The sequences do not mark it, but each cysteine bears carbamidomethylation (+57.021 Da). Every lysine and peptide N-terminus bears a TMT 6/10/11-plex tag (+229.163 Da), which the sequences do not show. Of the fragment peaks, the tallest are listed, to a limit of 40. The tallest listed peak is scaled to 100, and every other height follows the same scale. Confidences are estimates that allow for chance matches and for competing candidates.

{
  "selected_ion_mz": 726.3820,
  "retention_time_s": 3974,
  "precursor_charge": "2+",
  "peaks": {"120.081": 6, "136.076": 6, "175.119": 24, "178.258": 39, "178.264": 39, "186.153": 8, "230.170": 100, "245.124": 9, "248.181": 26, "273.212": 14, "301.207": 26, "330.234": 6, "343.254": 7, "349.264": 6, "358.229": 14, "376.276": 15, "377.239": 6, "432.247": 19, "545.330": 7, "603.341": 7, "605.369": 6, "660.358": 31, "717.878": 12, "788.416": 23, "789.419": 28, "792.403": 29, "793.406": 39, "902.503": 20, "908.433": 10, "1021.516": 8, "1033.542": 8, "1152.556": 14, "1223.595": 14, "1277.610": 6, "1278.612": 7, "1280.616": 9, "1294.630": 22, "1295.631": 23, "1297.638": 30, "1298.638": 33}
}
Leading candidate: AMLDQLMGTSR (very high, 99%)
Chemical formula: C57[13C]4H107N16[15N]O19S2 | Theoretical neutral mass: 1450.7475 Da | Explained intensity: 37% | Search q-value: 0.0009 | Order not fixed by the main ion series: L6-S10
Explained peaks: 230.170 intact tag; 660.358 b4; 792.403 y7; 301.207 b1; 175.119 y1; 788.416 b5; 432.247 b2; 273.212 a1; 245.124 y2-NH3; 545.330 b3

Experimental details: Derived from Cricetulus griseus. Conditions of this sample: tmt channels: CHO-K1-IgG cells, CHL-YN-IgG cells, lung tissue (triplicates); fraction: 23. Proteins were cut into peptides with trypsin. Spectra were recorded on Orbitrap Fusion Lumos using HCD fragmentation.